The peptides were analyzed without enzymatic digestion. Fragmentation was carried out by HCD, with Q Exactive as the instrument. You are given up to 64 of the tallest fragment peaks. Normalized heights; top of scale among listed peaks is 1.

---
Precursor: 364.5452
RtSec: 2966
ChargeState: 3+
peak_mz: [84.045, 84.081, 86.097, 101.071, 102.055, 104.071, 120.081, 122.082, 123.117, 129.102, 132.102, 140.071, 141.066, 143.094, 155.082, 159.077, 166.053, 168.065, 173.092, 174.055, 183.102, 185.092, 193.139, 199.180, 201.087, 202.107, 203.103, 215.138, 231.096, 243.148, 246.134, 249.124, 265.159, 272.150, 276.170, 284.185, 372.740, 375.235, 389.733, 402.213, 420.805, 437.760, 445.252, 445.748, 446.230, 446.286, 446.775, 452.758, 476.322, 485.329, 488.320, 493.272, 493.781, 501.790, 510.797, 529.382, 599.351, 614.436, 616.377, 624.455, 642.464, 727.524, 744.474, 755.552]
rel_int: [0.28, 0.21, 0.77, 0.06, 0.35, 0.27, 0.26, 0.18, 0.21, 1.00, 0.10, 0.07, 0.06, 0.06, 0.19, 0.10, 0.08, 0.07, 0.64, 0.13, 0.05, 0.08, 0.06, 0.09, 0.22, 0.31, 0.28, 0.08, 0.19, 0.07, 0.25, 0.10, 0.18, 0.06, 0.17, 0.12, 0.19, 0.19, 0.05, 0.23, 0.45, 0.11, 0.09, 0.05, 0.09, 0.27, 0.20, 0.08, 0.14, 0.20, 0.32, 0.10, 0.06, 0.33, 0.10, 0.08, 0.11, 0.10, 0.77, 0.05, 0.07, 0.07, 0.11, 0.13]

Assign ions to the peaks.
imm(E-H2O) at 84.045 | imm(K-NH3) at 84.081 | imm(L/I) at 86.097 | imm(Q) at 101.071 | imm(E) at 102.055 | imm(F) at 120.081 | y1 at 132.102 | a2 at 173.092 | b2 at 201.087 | y6++ at 372.740 | y3 at 375.235 | y7-NH3++ at 437.760 | y4 at 488.320 | y8-H2O++ at 501.790 | y8++ at 510.797 | y5-NH3 at 599.351 | y5 at 616.377 | y6 at 744.474

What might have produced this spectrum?
AEFKQIRSI
Probability correct: 0.99

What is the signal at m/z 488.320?
The identity of the m/z 488.320 peak is y4: the last 4 residues (IRSI), charge 1+.

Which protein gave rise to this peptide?
Protein-tyrosine kinase 2-beta (PTK2B, Q14289), residues 300 to 308.